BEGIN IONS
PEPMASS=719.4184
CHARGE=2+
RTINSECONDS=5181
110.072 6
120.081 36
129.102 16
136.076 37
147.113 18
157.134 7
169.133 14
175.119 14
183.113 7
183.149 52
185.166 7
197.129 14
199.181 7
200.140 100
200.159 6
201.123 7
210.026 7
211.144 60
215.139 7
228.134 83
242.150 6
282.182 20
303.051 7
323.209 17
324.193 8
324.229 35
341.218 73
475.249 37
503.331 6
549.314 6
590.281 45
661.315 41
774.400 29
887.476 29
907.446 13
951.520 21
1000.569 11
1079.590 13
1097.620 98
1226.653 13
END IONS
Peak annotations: 147.113 y1 +K, 475.249 y5, 590.281 y6 +N[+0.9840], 661.315 y7 +A, 774.400 y8 +I, 887.476 y9 +I, 1000.569 y10 +L, 1097.620 y11 +P, 549.314 y11++, 228.134 b2 +NL, 341.218 b3 +L, 129.102 y1-H2O, 323.209 b3-H2O, 324.193 b3-NH3, 200.140 a2, 183.149 int. LP-CO, 211.144 int. LP, 324.229 int. LLP
Top hit: NLLPLIIAN[+0.9840]GGVDK [confident]
Modifications: deamidation on N9
Error: -1.1 ppm
Share of listed intensity explained: 73%
Bond coverage: 9 of 13
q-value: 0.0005
Order taken from the database: N1-L2, G10-D13

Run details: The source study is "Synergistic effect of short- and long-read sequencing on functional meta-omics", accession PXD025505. Conditions of this sample: organism: human gut metagenome; material: feces; clinical group: healthy; extract: protein fraction from sequential DNA/RNA/protein extraction, in-gel tryptic digest. Protease: trypsin. The peptides were measured on Q Exactive HF.